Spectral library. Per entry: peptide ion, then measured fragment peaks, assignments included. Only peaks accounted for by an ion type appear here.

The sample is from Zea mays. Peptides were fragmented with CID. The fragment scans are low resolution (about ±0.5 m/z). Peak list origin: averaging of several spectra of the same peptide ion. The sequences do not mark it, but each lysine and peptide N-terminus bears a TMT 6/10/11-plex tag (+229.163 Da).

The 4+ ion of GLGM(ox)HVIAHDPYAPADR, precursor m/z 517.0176
175.17 | 51 y1
361.26 | 37 y3
371.27 | 205 b5^2
395.44 | 594 y7^2
420.80 | 360 b6^2
426.45 | 848 b10^3
452.71 | 109 y8^2
458.49 | 999 y4
459.40 | 121 y4 13C
477.38 | 108 b7^2
529.33 | 347 y5
530.38 | 61 y5 13C
536.85 | 92 b13^3
581.37 | 165 b9^2
613.14 | 163 y11^2
638.84 | 792 b10^2
663.02 | 94 y12^2
687.50 | 149 b11^2
692.23 | 117 y6
693.31 | 68 y6 13C
741.38 | 68 b5
769.16 | 93 b12^2
789.41 | 321 y7
790.49 | 76 y7 13C
804.47 | 197 b13^2
840.46 | 25 b6
904.51 | 28 y8
953.47 | 26 b7
Est. probability: 0.99